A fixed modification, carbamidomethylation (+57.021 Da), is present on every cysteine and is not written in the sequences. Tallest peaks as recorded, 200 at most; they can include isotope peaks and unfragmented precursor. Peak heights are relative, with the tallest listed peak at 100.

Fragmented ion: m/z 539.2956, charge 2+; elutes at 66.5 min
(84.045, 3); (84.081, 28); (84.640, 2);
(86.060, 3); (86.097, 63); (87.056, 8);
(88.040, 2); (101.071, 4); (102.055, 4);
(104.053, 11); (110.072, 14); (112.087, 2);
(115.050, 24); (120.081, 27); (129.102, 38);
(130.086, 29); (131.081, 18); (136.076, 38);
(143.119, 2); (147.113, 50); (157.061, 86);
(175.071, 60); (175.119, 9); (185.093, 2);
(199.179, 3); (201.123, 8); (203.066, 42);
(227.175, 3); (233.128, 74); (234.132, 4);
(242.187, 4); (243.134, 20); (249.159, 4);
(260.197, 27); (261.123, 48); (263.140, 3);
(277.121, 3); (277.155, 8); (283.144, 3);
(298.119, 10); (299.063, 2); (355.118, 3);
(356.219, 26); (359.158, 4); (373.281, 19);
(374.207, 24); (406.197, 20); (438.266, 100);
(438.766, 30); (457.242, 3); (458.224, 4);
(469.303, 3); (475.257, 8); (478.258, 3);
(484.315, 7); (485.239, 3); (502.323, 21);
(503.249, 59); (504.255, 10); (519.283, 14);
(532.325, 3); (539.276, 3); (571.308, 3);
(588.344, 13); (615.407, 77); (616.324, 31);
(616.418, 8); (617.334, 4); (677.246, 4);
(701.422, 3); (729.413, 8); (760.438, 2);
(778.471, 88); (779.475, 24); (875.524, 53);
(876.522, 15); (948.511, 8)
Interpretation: SDPYLEILK (confidence 0.99)
PTMs: none | Elemental formula: C50H80N10O16 | Species: Dreissena polymorpha | Observed mass: 1076.577 Da | Residues whose order the peaks leave open: S1-D2
Explained peaks: 147.113 is y1 +K; 260.197 is y2 +L; 373.281 is y3 +I; 502.323 is y4 +E; 615.407 is y5 +L; 778.471 is y6 +Y; 875.524 is y7 +P; 438.266 is y7^2+; 203.066 is b2 +SD; 129.102 is y1-H2O; 130.086 is y1-NH3; 242.187 is y2-H2O; 484.315 is y4-H2O; 175.071 is a2; 199.179 is IL-CO internal; 227.175 is IL internal; 233.128 is PY-CO internal; 243.134 is LE internal; 249.159 is YL-CO internal; 261.123 is PY internal; 277.155 is YL internal; 356.219 is LEI internal; 374.207 is PYL internal; 406.197 is YLE internal; 469.303 is LEIL internal; 503.249 is PYLE internal; 519.283 is YLEI internal; 84.045 is imm E-H2O; 84.081 is imm K-NH3; 86.097 is imm L/I; 88.040 is imm D; 102.055 is imm E; 136.076 is imm Y; 234.132 is PY-CO internal M+1; 438.766 is y7^2+ M+1; 504.255 is PYLE internal M+1; 779.475 is y6 M+1; 876.522 is y7 M+1

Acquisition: organism=Dreissena polymorpha. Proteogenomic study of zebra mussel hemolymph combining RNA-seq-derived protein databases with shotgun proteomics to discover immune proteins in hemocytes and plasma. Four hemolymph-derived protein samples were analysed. For digestion, trypsin was used. The instrument in this experiment was Q Exactive.